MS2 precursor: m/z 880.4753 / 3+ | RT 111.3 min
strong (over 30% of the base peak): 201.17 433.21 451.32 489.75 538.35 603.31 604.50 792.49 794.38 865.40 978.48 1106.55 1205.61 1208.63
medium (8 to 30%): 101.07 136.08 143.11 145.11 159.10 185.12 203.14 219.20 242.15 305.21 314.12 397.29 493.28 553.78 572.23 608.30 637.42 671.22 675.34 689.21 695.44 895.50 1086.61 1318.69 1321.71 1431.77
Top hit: (+304.21)-GMDGEALQVILPSEEEVSK(+304.21) (confidence 99%)
Formula: C100[13C]14H191N27[15N]2O39S; Theoretical neutral mass: 2638.3985 Da; Mass error: +2.1 ppm; Share of listed intensity explained: 47%; Cleavages seen: 11 of 18; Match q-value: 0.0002; Protein: Alpha-glucosidase (LLUT_LOCUS32685, A0AAV1YCJ4); Location: 759-777; Measured neutral mass: 2638.404 Da
Peak labels: 451.32 y1, 538.35 y2, 637.42 y3, 895.50 y5, 1208.63 y8, 1321.71 y9, 608.30 b3, 865.40 b6, 978.48 b7, 1106.55 b8, 1205.61 b9, 1318.69 b10, 1431.77 b11, 242.15 internal-LQ, 305.21 cleaved tag

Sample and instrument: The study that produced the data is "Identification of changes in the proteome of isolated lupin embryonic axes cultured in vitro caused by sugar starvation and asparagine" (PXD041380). The study covers Lupinus albus and Lupinus mutabilis. Conditions of this sample: material: embryonic axes; time: 96 h in vitro culture; medium: Heller medium. The digestion used trypsin. MS used: Q Exactive.